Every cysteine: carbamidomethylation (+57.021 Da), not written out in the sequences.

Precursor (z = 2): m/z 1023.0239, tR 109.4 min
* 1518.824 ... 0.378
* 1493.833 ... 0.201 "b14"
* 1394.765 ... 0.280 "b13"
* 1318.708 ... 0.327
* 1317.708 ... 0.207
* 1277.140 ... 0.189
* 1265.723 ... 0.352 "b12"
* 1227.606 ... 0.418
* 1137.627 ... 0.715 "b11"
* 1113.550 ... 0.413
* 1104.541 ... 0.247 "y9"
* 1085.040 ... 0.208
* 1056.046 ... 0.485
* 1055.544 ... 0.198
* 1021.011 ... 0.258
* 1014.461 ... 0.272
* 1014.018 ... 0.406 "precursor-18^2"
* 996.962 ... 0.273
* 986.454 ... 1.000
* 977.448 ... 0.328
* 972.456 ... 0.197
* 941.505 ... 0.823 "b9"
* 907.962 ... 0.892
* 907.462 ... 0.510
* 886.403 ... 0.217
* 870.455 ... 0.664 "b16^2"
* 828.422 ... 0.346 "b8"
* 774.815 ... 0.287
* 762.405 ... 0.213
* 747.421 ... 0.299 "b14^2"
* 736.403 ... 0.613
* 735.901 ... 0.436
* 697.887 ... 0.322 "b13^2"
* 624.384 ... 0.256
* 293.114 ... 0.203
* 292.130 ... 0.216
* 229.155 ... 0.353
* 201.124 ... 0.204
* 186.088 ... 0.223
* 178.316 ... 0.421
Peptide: AALEEASRLPVKEVMDTW (confidence 90%)
Chemical formula: C90H145N23O29S | Precursor error: +1.6 ppm | Intensity explained: 31% | Observed mass: 2044.033 Da | Order taken from the database: A1-R8, P10-V11, M15-D16, T17-W18

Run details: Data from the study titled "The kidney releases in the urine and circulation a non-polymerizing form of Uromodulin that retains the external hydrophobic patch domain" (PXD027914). Species: Homo sapiens. enzyme=chymotrypsin. Fragmentation technique: HCD.